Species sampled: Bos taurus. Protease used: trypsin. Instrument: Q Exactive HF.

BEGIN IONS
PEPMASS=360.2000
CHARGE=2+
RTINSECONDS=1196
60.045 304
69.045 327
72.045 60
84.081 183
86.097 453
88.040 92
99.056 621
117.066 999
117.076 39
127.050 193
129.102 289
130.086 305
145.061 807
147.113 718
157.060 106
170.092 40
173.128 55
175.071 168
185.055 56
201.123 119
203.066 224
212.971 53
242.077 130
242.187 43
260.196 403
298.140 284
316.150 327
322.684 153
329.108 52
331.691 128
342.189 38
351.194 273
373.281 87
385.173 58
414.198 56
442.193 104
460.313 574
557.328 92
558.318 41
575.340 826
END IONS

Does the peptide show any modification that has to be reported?
No.

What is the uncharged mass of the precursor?
Multiplying (m/z − 1.00728) by 2 gives a neutral mass of 718.385 Da.

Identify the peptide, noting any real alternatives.
GSDSLIK
How sure: 98%

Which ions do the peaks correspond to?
{"y1": 147.113, "y2": 260.196, "y3": 373.281, "y4": 460.313, "y5": 575.340, "y6²⁺": 331.691, "b2": 145.061, "y1-H2O": 129.102, "y1-NH3": 130.086, "y2-H2O": 242.187, "y5-H2O": 557.328, "y5-NH3": 558.318, "y6-H2O²⁺": 322.684, "b2-H2O": 127.050, "b3-H2O": 242.077, "b4-H2O": 329.108, "b5-H2O": 442.193, "a2": 117.066, "p-H2O²⁺": 351.194, "int. SL-CO": 173.128, "int. SD-CO": 175.071, "int. SD-H2O": 185.055, "int. SL": 201.123, "int. SD": 203.066, "int. DSL-H2O": 298.140, "int. DSL": 316.150, "immonium S": 60.045, "immonium K-NH3": 84.081, "immonium L/I": 86.097, "immonium D": 88.040}